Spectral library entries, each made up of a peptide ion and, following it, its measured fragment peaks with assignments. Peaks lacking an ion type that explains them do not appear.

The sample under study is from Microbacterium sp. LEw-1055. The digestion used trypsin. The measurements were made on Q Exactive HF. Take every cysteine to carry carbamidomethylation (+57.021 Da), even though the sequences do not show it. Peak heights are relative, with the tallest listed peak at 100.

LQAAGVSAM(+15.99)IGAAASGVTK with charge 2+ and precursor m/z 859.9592
mz 242.150 intensity 100 b2; mz 313.187 intensity 47 b3; mz 761.412 intensity 32 y9; mz 200.103 intensity 25 internal QA; mz 1115.598 intensity 25 y13-CH4SO; mz 225.123 intensity 23 b2-NH3; mz 1179.596 intensity 14 y13; mz 491.281 intensity 13 y5;
mz 129.102 intensity 13 y1-H2O; mz 248.160 intensity 12 y2; mz 874.503 intensity 11 y10; mz 957.541 intensity 11 y11-CH4SO; mz 299.173 intensity 9 internal AAGV; mz 633.363 intensity 8 y7; mz 562.317 intensity 7 y6
Probability correct: 99%